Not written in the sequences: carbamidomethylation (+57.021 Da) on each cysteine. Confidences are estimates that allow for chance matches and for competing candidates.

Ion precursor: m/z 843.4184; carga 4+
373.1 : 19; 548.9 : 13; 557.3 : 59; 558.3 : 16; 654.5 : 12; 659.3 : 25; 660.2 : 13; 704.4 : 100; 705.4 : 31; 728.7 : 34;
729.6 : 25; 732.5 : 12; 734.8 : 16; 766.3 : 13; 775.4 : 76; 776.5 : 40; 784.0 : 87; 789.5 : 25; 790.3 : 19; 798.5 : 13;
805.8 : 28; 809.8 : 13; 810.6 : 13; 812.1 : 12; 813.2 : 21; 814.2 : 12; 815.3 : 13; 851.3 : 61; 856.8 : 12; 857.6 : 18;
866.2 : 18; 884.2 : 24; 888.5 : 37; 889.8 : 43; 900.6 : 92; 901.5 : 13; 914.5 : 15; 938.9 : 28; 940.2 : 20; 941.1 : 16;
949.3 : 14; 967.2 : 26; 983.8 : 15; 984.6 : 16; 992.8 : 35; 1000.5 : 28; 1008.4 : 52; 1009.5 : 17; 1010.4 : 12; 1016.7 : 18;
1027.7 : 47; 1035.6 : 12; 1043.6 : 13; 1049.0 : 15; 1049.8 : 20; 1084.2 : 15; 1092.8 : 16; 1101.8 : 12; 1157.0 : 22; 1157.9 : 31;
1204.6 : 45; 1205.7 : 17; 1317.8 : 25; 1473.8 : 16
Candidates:
1. ILDPNTGEPAPVLSS[+79.9663]PPPADVSTFLAFPSPEK	0.75
2. ILDPNTGEPAPVLS[+79.9663]SPPPADVSTFLAFPSPEK	0.10
Source protein: Ran GTPase-activating protein 1 (RANGAP1, P46060)
Protein positions: 414-445
Organism: Homo sapiens
Precursor neutral mass: 3369.644 Da
Fragment annotation (best match):
373.1 : 19 = y3; 548.9 : 13 = ?; 557.3 : 59 = y5; 558.3 : 16 = y5 M+1; 654.5 : 12 = b6; 659.3 : 25 = ?; 660.2 : 13 = ?; 704.4 : 100 = y6; 705.4 : 31 = y6 M+1; 728.7 : 34 = ?;
729.6 : 25 = ?; 732.5 : 12 = ?; 734.8 : 16 = ?; 766.3 : 13 = ?; 775.4 : 76 = y7; 776.5 : 40 = y7 M+1; 784.0 : 87 = ?; 789.5 : 25 = ?; 790.3 : 19 = ?; 798.5 : 13 = ?;
805.8 : 28 = ?; 809.8 : 13 = ?; 810.6 : 13 = ?; 812.1 : 12 = ?; 813.2 : 21 = ?; 814.2 : 12 = ?; 815.3 : 13 = ?; 851.3 : 61 = ?; 856.8 : 12 = ?; 857.6 : 18 = ?;
866.2 : 18 = ?; 884.2 : 24 = ?; 888.5 : 37 = y8; 889.8 : 43 = ?; 900.6 : 92 = y17(2+); 901.5 : 13 = ?; 914.5 : 15 = ?; 938.9 : 28 = ?; 940.2 : 20 = ?; 941.1 : 16 = ?;
949.3 : 14 = ?; 967.2 : 26 = ?; 983.8 : 15 = ?; 984.6 : 16 = ?; 992.8 : 35 = ?; 1000.5 : 28 = ?; 1008.4 : 52 = b10; 1009.5 : 17 = b10 M+1; 1010.4 : 12 = ?; 1016.7 : 18 = ?;
1027.7 : 47 = y19(2+); 1035.6 : 12 = y9; 1043.6 : 13 = ?; 1049.0 : 15 = ?; 1049.8 : 20 = ?; 1084.2 : 15 = y20(2+); 1092.8 : 16 = ?; 1101.8 : 12 = ?; 1157.0 : 22 = ?; 1157.9 : 31 = ?;
1204.6 : 45 = b12; 1205.7 : 17 = ?; 1317.8 : 25 = b13; 1473.8 : 16 = b15-98

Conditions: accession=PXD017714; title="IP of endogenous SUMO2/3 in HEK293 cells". The specimen is from Homo sapiens. Sample details: strain: HEK293 Flp-In T-REx; material: cells; genotype: tetracycline-inducible BirA*-glucocorticoid receptor (wild type GR); treatment: vehicle (ethanol); time: 2 h; temperature: heat shock 43 °C; extract: SUMO2/3 immunoprecipitation. The peptides result from digestion with trypsin. Tandem mass spectra were obtained on LTQ Orbitrap Elite by means of CID fragmentation. The fragment scans are low resolution (about ±0.5 m/z).